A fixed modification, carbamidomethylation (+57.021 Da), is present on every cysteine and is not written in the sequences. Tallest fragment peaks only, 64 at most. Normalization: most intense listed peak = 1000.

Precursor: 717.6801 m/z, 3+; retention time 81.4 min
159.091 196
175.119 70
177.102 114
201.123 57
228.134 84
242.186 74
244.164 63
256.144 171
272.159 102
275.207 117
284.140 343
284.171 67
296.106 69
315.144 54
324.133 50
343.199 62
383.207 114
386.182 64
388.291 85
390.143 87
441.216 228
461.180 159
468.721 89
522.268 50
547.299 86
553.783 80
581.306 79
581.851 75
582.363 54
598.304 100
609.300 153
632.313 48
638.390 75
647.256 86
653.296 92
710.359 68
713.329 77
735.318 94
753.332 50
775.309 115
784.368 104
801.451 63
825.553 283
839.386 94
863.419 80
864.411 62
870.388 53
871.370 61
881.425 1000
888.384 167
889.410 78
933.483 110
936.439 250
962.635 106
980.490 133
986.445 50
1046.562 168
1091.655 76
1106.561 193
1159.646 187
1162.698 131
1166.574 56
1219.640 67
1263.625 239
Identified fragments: 284.171 -> y(2); 598.304 -> y(4); 713.329 -> y(5); 784.368 -> y(6); 881.425 -> y(7); 441.216 -> y(7)++; 980.490 -> y(8); 1166.574 -> y(9); 1263.625 -> y(10); 632.313 -> y(10)++; 390.143 -> b(3); 461.180 -> b(4); 647.256 -> b(5); 775.309 -> b(6); 863.419 -> y(7)-H2O; 864.411 -> y(7)-NH3; 870.388 -> b(7)-H2O; 871.370 -> b(7)-NH3; 383.207 -> int PWV; 386.182 -> int QAW; 735.318 -> int PADWQH; 159.091 -> imm. W
Candidate: CTQAWQLPWVPADWQHK, probability 99%
Mods: only the fixed ones
Elemental formula: C100H139N27O25S
Error: +1.3 ppm
Cleavages seen: 12 of 16
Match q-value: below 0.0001
Order not shown by the fragments: C1-Q3, W14-Q15, H16-K17

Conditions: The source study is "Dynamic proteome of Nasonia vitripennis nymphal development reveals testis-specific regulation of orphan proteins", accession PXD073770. Origin (species): Nasonia vitripennis. enzyme=trypsin. Instrument of acquisition: Q Exactive HF.